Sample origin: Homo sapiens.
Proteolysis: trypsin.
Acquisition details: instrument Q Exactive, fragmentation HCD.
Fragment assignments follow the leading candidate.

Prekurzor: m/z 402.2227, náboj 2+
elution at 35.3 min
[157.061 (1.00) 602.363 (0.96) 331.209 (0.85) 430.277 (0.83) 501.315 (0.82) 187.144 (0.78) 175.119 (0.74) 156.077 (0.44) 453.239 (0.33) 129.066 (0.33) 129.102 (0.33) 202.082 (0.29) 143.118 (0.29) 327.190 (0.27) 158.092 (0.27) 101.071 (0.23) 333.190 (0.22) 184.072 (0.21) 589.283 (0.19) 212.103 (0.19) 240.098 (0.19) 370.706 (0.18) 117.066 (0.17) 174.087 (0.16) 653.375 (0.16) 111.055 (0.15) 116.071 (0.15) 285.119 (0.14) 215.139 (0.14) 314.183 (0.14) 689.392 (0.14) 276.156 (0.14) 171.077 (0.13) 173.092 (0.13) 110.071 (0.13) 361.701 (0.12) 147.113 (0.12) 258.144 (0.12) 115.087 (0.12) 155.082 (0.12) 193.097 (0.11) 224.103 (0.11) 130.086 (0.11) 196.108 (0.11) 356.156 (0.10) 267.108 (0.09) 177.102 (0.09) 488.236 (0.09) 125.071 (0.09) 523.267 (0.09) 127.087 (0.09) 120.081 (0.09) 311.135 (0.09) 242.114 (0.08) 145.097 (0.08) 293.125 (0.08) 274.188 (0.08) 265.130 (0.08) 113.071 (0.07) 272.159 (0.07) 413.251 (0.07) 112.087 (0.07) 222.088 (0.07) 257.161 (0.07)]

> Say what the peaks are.
112.09: imm R-NH3
145.10: int(TA-CO)
155.08: int(TA-H2O)
158.09: y1-NH3
173.09: int(TA)
174.09: a2
175.12: y1
184.07: b2-H2O
202.08: b2
257.16: y2-NH3
272.16: int(TAV)
274.19: y2
285.12: b3-H2O
314.18: y3-NH3
331.21: y3
356.16: b4-H2O
413.25: y4-NH3
430.28: y4
501.32: y5
602.36: y6
689.39: y7

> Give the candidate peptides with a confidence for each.
(cam)-GSTAVGVR
Est. probability: 90%
Runners-up: none in contention

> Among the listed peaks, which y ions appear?
y1, y2, y3, y4, y5, y6 and y7.

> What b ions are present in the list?
b2.

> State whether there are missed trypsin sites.
No, none.

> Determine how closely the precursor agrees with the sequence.
theoretical_mz=402.2221; error=+1.4 ppm.